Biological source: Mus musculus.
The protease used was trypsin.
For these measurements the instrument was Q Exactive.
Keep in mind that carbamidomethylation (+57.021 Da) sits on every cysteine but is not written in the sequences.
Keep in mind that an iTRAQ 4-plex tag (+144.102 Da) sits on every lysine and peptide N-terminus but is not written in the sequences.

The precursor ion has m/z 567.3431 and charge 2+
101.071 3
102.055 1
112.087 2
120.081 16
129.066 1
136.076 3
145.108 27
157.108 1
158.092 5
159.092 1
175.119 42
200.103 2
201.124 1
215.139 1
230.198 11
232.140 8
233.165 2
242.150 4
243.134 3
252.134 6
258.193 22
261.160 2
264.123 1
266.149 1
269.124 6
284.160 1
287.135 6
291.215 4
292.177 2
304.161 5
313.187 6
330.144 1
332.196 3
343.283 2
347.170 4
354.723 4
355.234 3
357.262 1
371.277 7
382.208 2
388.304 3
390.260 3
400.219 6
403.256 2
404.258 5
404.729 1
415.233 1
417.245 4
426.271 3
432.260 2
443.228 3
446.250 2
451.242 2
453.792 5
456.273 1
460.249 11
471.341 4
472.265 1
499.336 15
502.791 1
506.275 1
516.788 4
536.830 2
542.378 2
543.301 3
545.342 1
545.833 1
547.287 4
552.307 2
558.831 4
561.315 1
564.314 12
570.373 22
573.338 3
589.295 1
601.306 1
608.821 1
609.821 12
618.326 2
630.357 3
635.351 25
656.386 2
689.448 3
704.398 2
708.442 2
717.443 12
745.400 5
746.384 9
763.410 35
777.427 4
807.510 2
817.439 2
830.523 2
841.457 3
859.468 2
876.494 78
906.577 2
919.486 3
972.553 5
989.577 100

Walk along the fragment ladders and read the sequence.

Precursor m/z 567.3431, charge 2+, neutral mass 1132.672 Da.

The y series goes from the C-terminus, and its starting value is water plus a proton (19.018):
y1 175.119: +156.101 = R
y2 304.161: +129.042 = E
y3 417.245: +113.084 = L/I
y4 564.314: +147.069 = F
y5 635.351: +71.037 = A
y6 763.410: +128.059 = Q
y7 876.494: +113.084 = L/I
Going from the last y ion to the whole peptide (MH+): 257.18 = L/I with the terminal +144.10

For the b series, read from the N-terminus and start from a proton (1.007):
b1 258.193: +257.186 = L/I with the terminal +144.10
b2 371.277: +113.084 = L/I
b3 499.336: +128.059 = Q
b4 570.373: +71.037 = A
b5 717.443: +147.070 = F
b6 830.523: +113.080 = L/I
MH+ less water exceeds the last b ion by 285.15, corresponding to a gap, perhaps E + R, or V + W

So the match is LLQAFLER, and its mass works out to 1132.673 Da. The steps do not tell L from I, so the letters chosen there are not shown by the ladders.

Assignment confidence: almost certain
Assigned peaks: 101.071 imm(Q), 102.055 imm(E), 112.087 imm(R-NH3), 120.081 imm(F), 145.108 tag ion, 157.108 y1-H2O, 158.092 y1-NH3, 175.119 y1, 200.103 int. QA, 215.139 int. LE-CO, 230.198 a1, 233.165 int. FL-CO, 242.150 int. LQ, 243.134 int. LE, 258.193 b1, 261.160 int. FL, 287.135 y2-NH3, 304.161 y2, 313.187 int. LQA, 332.196 int. AFL, 343.283 a2, 347.170 int. QAF, 371.277 b2, 382.208 y6 2+, 400.219 y3-NH3, 417.245 y3, 471.341 a3, 499.336 b3, 542.378 a4, 547.287 y4-NH3, 558.831 parent-NH3 2+, 564.314 y4, 570.373 b4, 618.326 y5-NH3, 635.351 y5, 689.448 a5, 717.443 b5, 745.400 y6-H2O, 746.384 y6-NH3, 763.410 y6, 830.523 b6, 859.468 y7-NH3, 876.494 y7